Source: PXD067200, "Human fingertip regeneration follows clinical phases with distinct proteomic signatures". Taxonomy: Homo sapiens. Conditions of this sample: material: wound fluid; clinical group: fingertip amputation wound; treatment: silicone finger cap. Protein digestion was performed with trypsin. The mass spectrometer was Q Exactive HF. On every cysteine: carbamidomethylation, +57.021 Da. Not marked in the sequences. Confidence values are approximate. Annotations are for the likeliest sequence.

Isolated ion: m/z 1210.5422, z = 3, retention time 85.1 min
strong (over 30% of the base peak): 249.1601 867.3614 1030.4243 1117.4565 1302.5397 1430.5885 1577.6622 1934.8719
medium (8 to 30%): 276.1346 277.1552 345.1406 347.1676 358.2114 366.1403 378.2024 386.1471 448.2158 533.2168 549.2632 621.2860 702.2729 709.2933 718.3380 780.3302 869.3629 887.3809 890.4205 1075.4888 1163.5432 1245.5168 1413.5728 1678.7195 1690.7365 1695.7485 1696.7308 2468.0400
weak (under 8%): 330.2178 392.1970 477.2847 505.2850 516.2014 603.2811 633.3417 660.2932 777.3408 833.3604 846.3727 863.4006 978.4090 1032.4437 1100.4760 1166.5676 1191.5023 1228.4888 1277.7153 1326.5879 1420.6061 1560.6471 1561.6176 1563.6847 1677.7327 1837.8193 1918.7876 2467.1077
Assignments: 1302.5397 (y12); 1577.6622 (y14); 1117.4565 (y10); 867.3614 (y8); 249.1601 (a2); 1030.4243 (y9); 1430.5885 (y13); 1934.8719 (y17); 780.3302 (y7); 709.2933 (y6); 277.1552 (b2); 533.2168 (int. PCQF); 1245.5168 (y11); 386.1471 (int. PCQ); 358.2114 (int. PFI); 549.2632 (y5); 1690.7365 (y15); 1695.7485 (b15); 345.1406 (int. TQD); 621.2860 (b5); 347.1676 (y3); 448.2158 (y4); 1413.5728 (y13-NH3); 378.2024 (b3); 276.1346 (int. QF); 1163.5432 (b11); 1678.7195 (b15-NH3); 978.4090 (b9); 846.3727 (b8-NH3); 603.2811 (b5-H2O); 633.3417 (int. PFIFQ); 1420.6061 (b13); 777.3408 (int. PCQFPF); 1837.8193 (y16); 1677.7327 (b15-H2O); 392.1970 (int. FPF); 660.2932 (b6-H2O); 1326.5879 (y23(2+)); 1560.6471 (y14-NH3); 505.2850 (int. FPFI); 1228.4888 (y11-NH3)
Best candidate: LYTQDGNADGKPCQFPFIFQGQSYSACTTDGR
Conf.: almost certain, 99%
Mods: only the fixed ones | Precursor mass error: +1.7 ppm | Share of listed intensity explained: 82% | Backbone bonds with an ion: 21 of 31 | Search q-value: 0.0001 | Protein's organism: Homo sapiens | Residues whose order the peaks leave open: L1-Y2, Q4-D5, G6-D9, G10-K11, P12-C13, Q14-F15, D30-R32